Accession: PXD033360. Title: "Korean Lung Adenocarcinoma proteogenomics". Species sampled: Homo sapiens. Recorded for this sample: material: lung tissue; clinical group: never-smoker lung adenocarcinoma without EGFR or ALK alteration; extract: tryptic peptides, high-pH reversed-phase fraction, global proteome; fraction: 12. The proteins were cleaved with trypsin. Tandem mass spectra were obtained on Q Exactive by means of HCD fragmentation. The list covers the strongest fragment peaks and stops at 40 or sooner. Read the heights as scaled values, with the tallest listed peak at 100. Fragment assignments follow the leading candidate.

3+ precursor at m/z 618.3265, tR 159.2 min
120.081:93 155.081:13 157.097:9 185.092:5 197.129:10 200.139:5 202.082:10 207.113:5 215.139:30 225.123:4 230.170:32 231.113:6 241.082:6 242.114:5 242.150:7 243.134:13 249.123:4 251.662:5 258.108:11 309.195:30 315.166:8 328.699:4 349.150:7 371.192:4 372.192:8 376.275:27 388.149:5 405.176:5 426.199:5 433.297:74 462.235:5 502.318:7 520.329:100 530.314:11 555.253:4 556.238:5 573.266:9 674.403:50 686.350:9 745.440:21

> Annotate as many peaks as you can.
- 376.275: y1
- 433.297: y2
- 520.329: y3
- 309.195: y4(2+)
- 674.403: y5
- 745.440: y6
- 243.134: b2
- 502.318: y3-H2O
- 251.662: y3-H2O(2+)
- 328.699: y5-H2O(2+)
- 225.123: b2-H2O
- 372.192: b3-H2O
- 573.266: b5-H2O
- 686.350: b6-H2O
- 215.139: a2
- 155.081: internal-GP
- 157.097: internal-PS-CO
- 185.092: internal-PS
- 202.082: internal-SN
- 242.114: internal-GPS
- 242.150: internal-LQ
- 258.108: internal-QE
- 315.166: internal-SNL
- 349.150: internal-FSN
- 371.192: internal-LQE
- 405.176: internal-QEF
- 462.235: internal-LFSN
- 120.081: imm F
- 230.170: whole tag

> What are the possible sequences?
1. ELFSNLQEFAGPSGK[TMT6plex] (0.99)

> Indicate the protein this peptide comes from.
Thiol S-methyltransferase TMT1A (TMT1A, Q9H8H3), residues 57 to 71.

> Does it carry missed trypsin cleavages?
Count: 0.

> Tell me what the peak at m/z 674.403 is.
m/z 674.403 is labelled y5, which refers to the last 5 residues (GPSGK), charge 1+.

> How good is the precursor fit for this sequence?
Against the calculated m/z of 618.3263, the error is +0.4 ppm.